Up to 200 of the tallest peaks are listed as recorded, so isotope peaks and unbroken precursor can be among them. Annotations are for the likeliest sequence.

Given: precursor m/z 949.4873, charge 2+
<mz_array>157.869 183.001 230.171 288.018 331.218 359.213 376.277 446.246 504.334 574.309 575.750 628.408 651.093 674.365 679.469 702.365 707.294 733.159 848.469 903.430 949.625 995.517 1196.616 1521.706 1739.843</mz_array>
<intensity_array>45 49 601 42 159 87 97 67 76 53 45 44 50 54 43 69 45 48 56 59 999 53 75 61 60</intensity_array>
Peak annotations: 230.171 is cleaved tag | 331.218 is a1 | 359.213 is b1 | 376.277 is y1 | 446.246 is b2 | 504.334 is y2 | 574.309 is b3 | 674.365 is a4 | 702.365 is b4 | 848.469 is y6 | 903.430 is b6 | 1196.616 is y9
ID: (tmt)-ESQQSNFGTGEQK(tmt)
Reliability: almost certain
Elemental formula: C74[13C]8H130N20[15N]2O29 | Calculated monoisotopic mass: 1896.9583 Da | Matched intensity: 48% | Bonds covered: 8 of 12 | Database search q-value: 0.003 | Protein's organism: Homo sapiens

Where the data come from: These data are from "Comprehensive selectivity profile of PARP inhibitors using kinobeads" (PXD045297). This sample is of Homo sapiens origin. Cleaved with trypsin.